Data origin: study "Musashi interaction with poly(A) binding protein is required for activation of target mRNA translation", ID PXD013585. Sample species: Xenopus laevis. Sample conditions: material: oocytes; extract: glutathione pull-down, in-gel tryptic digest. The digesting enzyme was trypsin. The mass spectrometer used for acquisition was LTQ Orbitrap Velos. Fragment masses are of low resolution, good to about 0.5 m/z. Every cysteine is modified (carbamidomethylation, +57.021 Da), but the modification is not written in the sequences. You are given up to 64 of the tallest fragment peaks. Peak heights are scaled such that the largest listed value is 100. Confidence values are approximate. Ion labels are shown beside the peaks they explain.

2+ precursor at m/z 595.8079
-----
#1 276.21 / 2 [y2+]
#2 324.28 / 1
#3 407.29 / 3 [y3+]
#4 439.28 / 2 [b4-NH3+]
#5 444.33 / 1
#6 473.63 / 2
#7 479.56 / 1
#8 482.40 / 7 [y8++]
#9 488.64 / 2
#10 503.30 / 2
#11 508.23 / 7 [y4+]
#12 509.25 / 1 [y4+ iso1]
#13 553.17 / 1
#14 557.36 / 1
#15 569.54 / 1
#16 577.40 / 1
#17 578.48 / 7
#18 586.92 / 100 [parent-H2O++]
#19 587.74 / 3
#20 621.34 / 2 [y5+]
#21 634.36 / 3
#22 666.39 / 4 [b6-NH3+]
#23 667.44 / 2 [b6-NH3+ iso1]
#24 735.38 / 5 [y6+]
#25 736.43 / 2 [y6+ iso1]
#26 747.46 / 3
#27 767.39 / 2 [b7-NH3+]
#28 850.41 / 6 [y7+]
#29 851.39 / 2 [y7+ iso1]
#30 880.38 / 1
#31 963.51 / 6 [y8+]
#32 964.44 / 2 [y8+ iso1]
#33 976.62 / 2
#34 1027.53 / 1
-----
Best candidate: QVLDNLTMEK, fairly confident, 90%
PTMs: none
Calculated monoisotopic mass: 1189.6013 Da
Matched intensity: 82%
Cleavages seen: 7 of 9
Neutral mass: 1189.601 Da
Order not shown by the fragments: Q1-V2, E9-K10